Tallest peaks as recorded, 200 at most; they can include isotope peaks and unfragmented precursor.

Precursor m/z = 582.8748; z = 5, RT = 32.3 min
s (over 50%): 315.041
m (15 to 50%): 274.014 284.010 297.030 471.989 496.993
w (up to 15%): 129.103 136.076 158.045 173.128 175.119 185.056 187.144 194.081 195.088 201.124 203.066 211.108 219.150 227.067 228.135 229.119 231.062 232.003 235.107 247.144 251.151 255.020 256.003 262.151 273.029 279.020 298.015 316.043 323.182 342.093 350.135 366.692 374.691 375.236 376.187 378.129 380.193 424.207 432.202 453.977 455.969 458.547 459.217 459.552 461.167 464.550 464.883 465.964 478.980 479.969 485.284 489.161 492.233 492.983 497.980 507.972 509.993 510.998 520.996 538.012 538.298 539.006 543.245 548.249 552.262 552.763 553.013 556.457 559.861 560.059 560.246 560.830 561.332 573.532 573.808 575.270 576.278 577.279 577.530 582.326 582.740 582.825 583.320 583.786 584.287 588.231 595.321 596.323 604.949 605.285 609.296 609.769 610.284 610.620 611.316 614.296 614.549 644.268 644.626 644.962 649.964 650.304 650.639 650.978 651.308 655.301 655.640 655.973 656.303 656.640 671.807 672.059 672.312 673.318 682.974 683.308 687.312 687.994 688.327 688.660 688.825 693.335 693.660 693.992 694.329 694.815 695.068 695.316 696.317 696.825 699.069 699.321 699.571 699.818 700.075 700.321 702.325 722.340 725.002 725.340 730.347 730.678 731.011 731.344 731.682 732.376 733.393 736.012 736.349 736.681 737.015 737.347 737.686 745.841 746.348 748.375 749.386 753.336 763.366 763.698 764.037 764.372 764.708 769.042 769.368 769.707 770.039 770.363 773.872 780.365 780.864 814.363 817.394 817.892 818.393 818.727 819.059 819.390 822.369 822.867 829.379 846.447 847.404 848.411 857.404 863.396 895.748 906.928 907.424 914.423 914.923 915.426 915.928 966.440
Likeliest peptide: VQDDFVEIHGKHNERQDDH[Oxidation]GYISR
Confidence: 55%
Not ruled out: VQDDFVEIHGKH[Oxidation]NERQDDHGYISR, probability 10%; another sequence or form, probability 35%
Neutral mass: 2909.338 Da
Fragment ions under the best match: {"136.076": "immonium Y", "175.119": "y1", "211.108": "b2-NH3", "228.135": "b2", "262.151": "y2", "374.691": "y6++", "375.236": "y3", "432.202": "y7++", "464.550": "y11+++", "464.883": "y11+++ 13C", "538.298": "y4", "548.249": "y13+++", "588.231": "b5-NH3", "595.321": "y5", "596.323": "y5 13C", "655.640": "y16+++", "655.973": "y16+++ 13C", "656.303": "y16+++ 13C2", "656.640": "y16+++ 13C3", "693.335": "y17+++", "696.317": "y11++", "696.825": "y11++ 13C", "736.349": "y18+++", "736.681": "y18+++ 13C", "737.015": "y18+++ 13C2", "737.347": "y18+++ 13C3", "748.375": "y6", "753.336": "y12++", "769.368": "y19+++", "769.707": "y19+++ 13C", "770.039": "y19+++ 13C2", "863.396": "y7", "914.423": "y15++", "914.923": "y15++ 13C", "915.426": "y15++ 13C2", "915.928": "y15++ 13C3"}

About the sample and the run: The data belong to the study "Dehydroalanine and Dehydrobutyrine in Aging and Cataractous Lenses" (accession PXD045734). Sample from Homo sapiens. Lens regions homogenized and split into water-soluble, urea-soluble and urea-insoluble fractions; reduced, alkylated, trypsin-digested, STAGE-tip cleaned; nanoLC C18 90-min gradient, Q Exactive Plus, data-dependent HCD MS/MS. Sample details: material: lens fiber cells; extract: urea-insoluble fraction; lens region: cortex. Proteolysis: trypsin. The technique used to fragment the peptides was HCD.